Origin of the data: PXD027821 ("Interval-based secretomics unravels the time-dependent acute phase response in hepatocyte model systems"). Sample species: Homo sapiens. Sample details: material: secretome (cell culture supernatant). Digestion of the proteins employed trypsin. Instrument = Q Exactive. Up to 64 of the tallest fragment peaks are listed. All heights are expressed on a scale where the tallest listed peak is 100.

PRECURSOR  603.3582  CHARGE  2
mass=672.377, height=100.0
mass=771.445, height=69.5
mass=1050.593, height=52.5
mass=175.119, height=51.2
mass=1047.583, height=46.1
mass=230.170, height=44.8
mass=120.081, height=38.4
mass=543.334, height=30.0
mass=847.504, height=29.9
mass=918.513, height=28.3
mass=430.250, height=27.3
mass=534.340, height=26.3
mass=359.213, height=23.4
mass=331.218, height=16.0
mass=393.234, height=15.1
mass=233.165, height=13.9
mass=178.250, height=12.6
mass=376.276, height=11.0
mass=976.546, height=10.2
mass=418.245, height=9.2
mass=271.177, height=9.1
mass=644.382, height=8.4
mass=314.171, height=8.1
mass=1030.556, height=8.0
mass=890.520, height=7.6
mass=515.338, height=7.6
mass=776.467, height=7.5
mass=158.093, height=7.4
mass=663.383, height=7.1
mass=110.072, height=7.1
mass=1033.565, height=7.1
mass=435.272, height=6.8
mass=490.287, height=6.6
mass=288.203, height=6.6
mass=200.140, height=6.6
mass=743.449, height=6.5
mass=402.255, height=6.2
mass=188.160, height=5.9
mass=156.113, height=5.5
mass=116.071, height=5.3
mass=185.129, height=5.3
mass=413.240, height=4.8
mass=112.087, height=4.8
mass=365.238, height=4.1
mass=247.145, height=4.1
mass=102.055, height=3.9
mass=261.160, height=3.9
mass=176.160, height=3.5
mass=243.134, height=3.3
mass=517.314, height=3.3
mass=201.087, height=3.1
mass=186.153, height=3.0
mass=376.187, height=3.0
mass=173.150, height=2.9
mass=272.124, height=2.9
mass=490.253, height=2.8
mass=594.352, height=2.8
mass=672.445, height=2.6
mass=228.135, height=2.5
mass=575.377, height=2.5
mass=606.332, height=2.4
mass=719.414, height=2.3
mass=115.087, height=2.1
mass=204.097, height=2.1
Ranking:
1. [+229.1629]-EAIEVFIR, probability 99%
Modified residues: a TMT 6/10/11-plex tag on the N-terminus | Formula: C53[13C]4H93N12[15N]O15 | Calculated monoisotopic mass: 1204.7019 Da | Precursor error: -0.0 ppm | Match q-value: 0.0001 | Observed mass: 1204.702 Da | Order not shown by the fragments: none
Annotated peaks: 175.119 is y1; 288.203 is y2; 435.272 is y3; 534.340 is y4; 663.383 is y5; 776.467 is y6; 847.504 is y7; 359.213 is b1; 430.250 is b2; 543.334 is b3; 672.377 is b4; 771.445 is b5; 918.513 is b6; 158.093 is y1-NH3; 271.177 is y2-NH3; 418.245 is y3-NH3; 517.314 is y4-NH3; 331.218 is a1; 402.255 is a2; 515.338 is a3; 644.382 is a4; 743.449 is a5; 890.520 is a6; 594.352 is p-H2O++; 185.129 is int AI; 233.165 is int FI-CO; 243.134 is int IE; 247.145 is int VF; 261.160 is int FI; 314.171 is int AIE; 376.187 is int EVF; 413.240 is int AIEV; 102.055 is imm. E; 112.087 is imm. R-NH3; 120.081 is imm. F; 230.170 is tag ion